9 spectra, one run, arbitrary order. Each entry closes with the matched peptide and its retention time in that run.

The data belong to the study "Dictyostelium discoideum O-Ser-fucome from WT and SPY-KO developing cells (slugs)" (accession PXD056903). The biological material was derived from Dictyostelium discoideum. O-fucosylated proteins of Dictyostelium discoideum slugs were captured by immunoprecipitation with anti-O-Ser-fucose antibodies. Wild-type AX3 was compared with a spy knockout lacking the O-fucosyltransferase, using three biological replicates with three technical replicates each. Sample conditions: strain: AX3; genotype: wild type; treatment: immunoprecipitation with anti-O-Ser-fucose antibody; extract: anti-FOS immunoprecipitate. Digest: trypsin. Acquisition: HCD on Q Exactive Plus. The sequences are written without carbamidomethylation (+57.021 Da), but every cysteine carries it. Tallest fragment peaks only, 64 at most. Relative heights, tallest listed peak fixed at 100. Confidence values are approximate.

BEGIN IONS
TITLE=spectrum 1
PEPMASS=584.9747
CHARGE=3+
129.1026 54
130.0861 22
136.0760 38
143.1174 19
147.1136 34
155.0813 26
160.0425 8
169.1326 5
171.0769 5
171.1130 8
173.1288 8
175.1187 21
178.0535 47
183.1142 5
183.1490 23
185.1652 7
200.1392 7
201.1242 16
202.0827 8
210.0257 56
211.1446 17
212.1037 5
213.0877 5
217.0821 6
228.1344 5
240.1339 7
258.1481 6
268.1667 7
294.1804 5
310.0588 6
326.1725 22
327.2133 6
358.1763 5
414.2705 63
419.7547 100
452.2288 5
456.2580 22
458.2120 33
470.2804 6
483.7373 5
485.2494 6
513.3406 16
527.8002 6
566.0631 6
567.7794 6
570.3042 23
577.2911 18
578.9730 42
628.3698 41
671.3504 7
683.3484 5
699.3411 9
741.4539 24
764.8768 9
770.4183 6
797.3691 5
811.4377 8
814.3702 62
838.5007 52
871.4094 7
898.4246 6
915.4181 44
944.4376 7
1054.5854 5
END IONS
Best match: RGLENEDTPLDVPGLK
Confidence: 99%
Assigned peaks:
419.75 → y8^2+
414.27 → y4
814.37 → b7
129.10 → y1-18
838.50 → y8
915.42 → b8
578.97 → parent-18^3+
628.37 → y6
147.11 → y1
458.21 → b8^2+
155.08 → internal PG
741.45 → y7
570.30 → b5
183.15 → internal PL-28
456.26 → b4
130.09 → y1-17
326.17 → internal PLD
143.12 → internal GL-28
211.14 → internal PL
513.34 → y5
699.34 → b6
171.11 → internal GL
671.35 → a6
268.17 → internal PGL
470.28 → y9^2+
217.08 → internal DT
527.80 → y10^2+
327.21 → b3
1054.59 → y10
Eluted at 36.7 min

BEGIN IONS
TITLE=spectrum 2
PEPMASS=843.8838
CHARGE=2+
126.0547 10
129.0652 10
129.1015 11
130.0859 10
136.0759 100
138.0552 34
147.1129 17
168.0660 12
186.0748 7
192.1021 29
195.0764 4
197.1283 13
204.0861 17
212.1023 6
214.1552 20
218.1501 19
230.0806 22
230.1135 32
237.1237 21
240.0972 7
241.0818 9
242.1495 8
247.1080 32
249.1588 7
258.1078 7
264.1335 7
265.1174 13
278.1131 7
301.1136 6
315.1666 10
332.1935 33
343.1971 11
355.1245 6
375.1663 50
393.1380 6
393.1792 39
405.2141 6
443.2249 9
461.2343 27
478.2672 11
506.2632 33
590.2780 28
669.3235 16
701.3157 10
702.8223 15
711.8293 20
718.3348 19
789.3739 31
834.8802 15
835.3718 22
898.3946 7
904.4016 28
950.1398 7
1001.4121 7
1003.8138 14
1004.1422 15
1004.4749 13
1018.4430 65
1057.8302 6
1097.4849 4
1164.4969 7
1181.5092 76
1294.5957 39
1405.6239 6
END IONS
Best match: YTQLYNDAQEENAK
Confidence: 99%
Assigned peaks:
136.08 → Imm-Y
1181.51 → y10
1018.44 → y9
375.17 → b3-18
393.18 → b3
1294.60 → y11
506.26 → b4
332.19 → y3
247.11 → b2-18
230.11 → internal TQ
789.37 → y7
904.40 → y8
590.28 → y5
461.23 → y4
835.37 → parent-17^2+
237.12 → a2
214.16 → internal QL-28
711.83 → y12^2+
718.33 → y6
218.15 → y2
147.11 → y1
669.32 → b5
834.88 → parent-18^2+
702.82 → y12-18^2+
265.12 → b2
343.20 → internal TQL
129.10 → y1-18
478.27 → a4
701.32 → y6-17
315.17 → y3-17
130.09 → y1-17
443.22 → y4-18
242.15 → internal QL
1001.41 → y9-17
258.11 → internal QE
278.11 → internal YN
898.39 → b7
240.10 → internal QE-18
212.10 → internal TQ-18
301.11 → internal NDA
1405.62 → y12-17
405.21 → internal QLY
393.14 → internal YND
1097.48 → b9
Eluted at 24.0 min

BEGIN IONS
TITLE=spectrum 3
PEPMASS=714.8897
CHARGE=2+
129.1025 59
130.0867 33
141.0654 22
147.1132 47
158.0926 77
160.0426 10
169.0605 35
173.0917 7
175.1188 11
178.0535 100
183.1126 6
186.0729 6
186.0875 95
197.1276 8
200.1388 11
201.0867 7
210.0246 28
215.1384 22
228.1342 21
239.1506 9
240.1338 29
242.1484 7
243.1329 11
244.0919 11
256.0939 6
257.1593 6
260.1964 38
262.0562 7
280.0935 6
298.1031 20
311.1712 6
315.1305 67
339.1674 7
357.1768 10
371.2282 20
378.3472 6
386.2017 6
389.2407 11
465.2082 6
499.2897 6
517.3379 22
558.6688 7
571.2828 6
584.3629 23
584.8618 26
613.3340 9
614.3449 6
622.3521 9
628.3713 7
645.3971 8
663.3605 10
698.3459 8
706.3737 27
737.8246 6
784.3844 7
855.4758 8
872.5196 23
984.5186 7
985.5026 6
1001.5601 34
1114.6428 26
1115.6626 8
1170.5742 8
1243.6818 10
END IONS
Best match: NAELENIQKEIK
Confidence: 99%
Assigned peaks:
186.09 → b2
158.09 → a2
315.13 → b3
129.10 → y1-18
147.11 → y1
260.20 → y2
169.06 → b2-17
1001.56 → y8
130.09 → y1-17
706.37 → parent-17^2+
1114.64 → y9
872.52 → y7
517.34 → y4
215.14 → internal EL-28
228.13 → internal NI
298.10 → b3-17
371.23 → y3-18
200.14 → internal NI-28
244.09 → internal EN
389.24 → y3
243.13 → internal EL
357.18 → internal LEN
1243.68 → y10
613.33 → y10-18^2+
622.35 → y10^2+
645.40 → y5
242.15 → internal IQ
628.37 → y5-17
784.38 → b7
201.09 → internal AE
339.17 → internal LEN-18
173.09 → internal AE-28
386.20 → internal QKE
257.16 → internal QK
499.29 → internal IQKE
Eluted at 28.3 min

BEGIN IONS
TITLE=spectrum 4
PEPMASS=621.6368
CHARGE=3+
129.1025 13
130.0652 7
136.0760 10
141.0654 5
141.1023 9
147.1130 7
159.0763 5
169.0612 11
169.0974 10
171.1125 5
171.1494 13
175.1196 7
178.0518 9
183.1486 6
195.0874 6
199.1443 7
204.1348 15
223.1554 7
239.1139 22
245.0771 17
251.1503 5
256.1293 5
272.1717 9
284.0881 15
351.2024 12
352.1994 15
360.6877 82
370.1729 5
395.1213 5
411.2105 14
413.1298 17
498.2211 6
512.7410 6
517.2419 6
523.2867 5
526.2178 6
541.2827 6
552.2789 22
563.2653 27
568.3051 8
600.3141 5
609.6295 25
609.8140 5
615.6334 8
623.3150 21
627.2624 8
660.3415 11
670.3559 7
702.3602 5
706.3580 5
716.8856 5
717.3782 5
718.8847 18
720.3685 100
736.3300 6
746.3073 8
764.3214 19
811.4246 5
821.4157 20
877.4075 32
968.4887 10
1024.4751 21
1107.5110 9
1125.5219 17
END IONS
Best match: EGDEITHIFTPASNFGK
Confidence: 99%
Assigned peaks:
720.37 → y7
360.69 → y7^2+
877.41 → b8-18
563.27 → b10-18^2+
239.11 → internal TH
552.28 → y5
1024.48 → b9-18
623.32 → y6
821.42 → y8
764.32 → b7-18
1125.52 → b10-18
413.13 → b4-18
245.08 → internal DE
352.20 → internal ITH
284.09 → b3-18
204.13 → y2
411.21 → y8^2+
129.10 → y1-18
351.20 → y3
660.34 → y12^2+
169.06 → b2-18
169.10 → internal PA
968.49 → y9
141.10 → internal PA-28
627.26 → b6-18
615.63 → parent-18^3+
223.16 → internal HI-28
147.11 → y1
541.28 → y10^2+
512.74 → b9-18^2+
526.22 → b5-18
517.24 → internal PASNF
159.08 → a2
370.17 → internal PASN
702.36 → y7-18
251.15 → internal HI
256.13 → internal PAS
609.81 → y11^2+
716.89 → y13^2+
Eluted at 39.1 min

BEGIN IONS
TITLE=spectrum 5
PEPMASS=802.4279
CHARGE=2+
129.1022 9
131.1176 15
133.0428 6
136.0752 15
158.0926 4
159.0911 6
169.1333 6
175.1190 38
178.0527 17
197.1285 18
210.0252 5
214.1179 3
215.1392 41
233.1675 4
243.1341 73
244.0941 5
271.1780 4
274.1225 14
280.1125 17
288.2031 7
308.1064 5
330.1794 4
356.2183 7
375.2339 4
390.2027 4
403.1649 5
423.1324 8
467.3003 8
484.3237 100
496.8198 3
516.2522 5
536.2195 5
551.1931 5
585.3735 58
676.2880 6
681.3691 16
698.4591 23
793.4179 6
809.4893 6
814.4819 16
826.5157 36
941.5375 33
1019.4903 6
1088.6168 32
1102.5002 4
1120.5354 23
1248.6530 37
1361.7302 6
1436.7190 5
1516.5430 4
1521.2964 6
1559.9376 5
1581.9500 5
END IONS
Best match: LEICFDQLTPVIR
Confidence: 99%
Assigned peaks:
484.32 → y4
243.13 → b2
585.37 → y5
215.14 → a2
175.12 → y1
1248.65 → y10
826.52 → y7
941.54 → y8
1088.62 → y9
1120.54 → b9
698.46 → y6
197.13 → internal PV
280.11 → internal CF-28
681.37 → y11^2+
274.12 → internal IC
467.30 → y4-17
423.13 → internal CFD
356.22 → b3
288.20 → y2
1019.49 → b8
793.42 → parent-18^2+
1361.73 → y11
809.49 → y7-17
133.04 → Imm-C(cam)
169.13 → internal PV-28
551.19 → internal CFDQ
403.16 → internal EIC
308.11 → internal CF
536.22 → internal ICFD
516.25 → b4
244.09 → internal DQ
271.18 → y2-17
158.09 → y1-17
Eluted at 50.0 min

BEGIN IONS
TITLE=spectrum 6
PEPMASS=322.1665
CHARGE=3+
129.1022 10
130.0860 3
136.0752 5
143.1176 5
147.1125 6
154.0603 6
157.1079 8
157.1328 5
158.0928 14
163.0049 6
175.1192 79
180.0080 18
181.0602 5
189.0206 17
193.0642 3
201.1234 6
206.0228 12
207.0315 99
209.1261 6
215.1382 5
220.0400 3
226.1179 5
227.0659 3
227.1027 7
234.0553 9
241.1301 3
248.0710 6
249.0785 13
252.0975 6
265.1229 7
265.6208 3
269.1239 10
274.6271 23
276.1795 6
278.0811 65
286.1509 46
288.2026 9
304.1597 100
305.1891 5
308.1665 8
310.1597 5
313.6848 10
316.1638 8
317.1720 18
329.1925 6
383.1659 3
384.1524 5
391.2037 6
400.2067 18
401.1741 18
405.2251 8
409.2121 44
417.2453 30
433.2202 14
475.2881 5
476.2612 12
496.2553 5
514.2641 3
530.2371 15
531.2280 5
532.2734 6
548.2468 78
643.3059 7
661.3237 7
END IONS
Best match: FREDLER
Confidence: 99%
Assigned peaks:
304.16 → y2
175.12 → y1
548.25 → b4
286.15 → y2-18
409.21 → y6^2+
417.25 → y3
274.63 → b4^2+
400.21 → y6-18^2+
530.24 → b4-18
158.09 → y1-17
433.22 → b3
157.11 → y1-18
316.16 → parent-18^3+
405.23 → a3
643.31 → y5-18
209.13 → y3^2+
532.27 → y4
276.18 → a2
514.26 → y4-18
265.62 → b4-18^2+
Eluted at 18.2 min

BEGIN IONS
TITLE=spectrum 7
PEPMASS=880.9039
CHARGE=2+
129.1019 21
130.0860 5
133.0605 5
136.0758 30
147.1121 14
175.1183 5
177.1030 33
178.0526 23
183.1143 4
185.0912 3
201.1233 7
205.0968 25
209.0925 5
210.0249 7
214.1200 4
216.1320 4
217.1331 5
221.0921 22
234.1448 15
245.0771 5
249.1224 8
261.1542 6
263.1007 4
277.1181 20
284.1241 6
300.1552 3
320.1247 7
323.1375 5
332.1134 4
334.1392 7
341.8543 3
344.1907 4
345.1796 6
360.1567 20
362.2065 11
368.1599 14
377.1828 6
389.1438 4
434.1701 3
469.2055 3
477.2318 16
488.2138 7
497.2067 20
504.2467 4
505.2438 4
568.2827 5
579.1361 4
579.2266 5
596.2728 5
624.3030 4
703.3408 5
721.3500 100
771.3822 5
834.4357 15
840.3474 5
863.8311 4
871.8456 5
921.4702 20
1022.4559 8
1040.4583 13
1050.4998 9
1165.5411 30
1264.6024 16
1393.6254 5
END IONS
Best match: YGFEVDESLPFDQSK
Confidence: 99%
Assigned peaks:
721.35 → y6
177.10 → internal GF-28
1165.54 → y10
136.08 → Imm-Y
205.10 → internal GF
221.09 → b2
129.10 → y1-18
921.47 → y8
360.16 → internal PFD
277.12 → internal FE
497.21 → b4
477.23 → y4
1264.60 → y11
834.44 → y7
234.14 → y2
147.11 → y1
368.16 → b3
1040.46 → b9
362.21 → y3
1050.50 → y9
1022.46 → b9-18
249.12 → internal FE-28
334.14 → internal GFE
201.12 → internal SL
488.21 → internal PFDQ
345.18 → y3-17
596.27 → b5
1393.63 → y12
130.09 → y1-17
840.35 → b7
245.08 → internal DE
703.34 → y6-18
183.11 → internal SL-18
216.13 → y2-18
624.30 → y5
344.19 → y3-18
263.10 → internal FD
469.21 → a4
Eluted at 44.7 min

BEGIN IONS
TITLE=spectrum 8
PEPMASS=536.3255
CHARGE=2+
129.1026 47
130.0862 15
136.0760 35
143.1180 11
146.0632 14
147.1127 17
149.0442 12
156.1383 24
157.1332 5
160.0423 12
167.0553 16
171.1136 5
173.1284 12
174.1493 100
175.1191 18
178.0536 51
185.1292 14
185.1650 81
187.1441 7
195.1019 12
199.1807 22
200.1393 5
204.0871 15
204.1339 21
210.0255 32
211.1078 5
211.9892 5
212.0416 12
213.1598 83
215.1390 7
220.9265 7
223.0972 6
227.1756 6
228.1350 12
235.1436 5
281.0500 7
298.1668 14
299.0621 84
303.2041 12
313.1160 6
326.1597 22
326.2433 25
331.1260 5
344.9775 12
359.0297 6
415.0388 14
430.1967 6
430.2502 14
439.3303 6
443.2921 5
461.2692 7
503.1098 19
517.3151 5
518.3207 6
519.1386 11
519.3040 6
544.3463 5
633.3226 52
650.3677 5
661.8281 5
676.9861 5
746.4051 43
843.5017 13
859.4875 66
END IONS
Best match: IVIIGDSAVGK
Confidence: 99%
Assigned peaks:
213.16 → b2
185.17 → a2
859.49 → y9
633.32 → y7
129.10 → y1-18
746.41 → y8
326.24 → b3
204.13 → y2
147.11 → y1
130.09 → y1-17
430.25 → y9^2+
228.14 → internal AVG
303.20 → y3
461.27 → y5
439.33 → b4
331.13 → internal GDSA
Eluted at 31.0 min

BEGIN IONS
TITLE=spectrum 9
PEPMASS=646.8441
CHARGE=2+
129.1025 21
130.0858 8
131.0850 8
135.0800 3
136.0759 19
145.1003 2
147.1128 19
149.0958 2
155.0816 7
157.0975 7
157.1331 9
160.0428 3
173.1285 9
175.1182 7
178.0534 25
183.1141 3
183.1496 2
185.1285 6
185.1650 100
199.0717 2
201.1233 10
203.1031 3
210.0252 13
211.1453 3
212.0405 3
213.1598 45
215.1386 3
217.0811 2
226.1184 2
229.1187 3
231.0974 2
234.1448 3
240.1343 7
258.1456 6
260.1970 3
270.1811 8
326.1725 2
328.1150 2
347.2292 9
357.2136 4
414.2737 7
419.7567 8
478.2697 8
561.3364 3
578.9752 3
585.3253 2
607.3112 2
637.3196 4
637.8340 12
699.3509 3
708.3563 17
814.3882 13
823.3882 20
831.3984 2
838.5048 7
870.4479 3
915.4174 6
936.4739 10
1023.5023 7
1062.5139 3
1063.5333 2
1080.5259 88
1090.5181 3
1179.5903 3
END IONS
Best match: LVGSLDTEMSIK
Confidence: 99%
Assigned peaks:
185.17 → a2
1080.53 → y10
213.16 → b2
129.10 → y1-18
823.39 → y7
147.11 → y1
708.36 → y6
637.83 → parent-18^2+
936.47 → y8
201.12 → internal SL
173.13 → internal SL-28
347.23 → y3
130.09 → y1-17
270.18 → b3
478.27 → y4
157.10 → internal VG
1023.50 → y9
240.13 → internal GSL-18
258.15 → internal GSL
357.21 → b4
229.12 → internal LD
260.20 → y2
1062.51 → y10-18
1179.59 → y11
183.11 → internal SL-18
203.10 → internal TE-28
607.31 → y5
585.33 → b6
199.07 → internal DT-18
217.08 → internal DT
231.10 → internal TE
Eluted at 34.5 min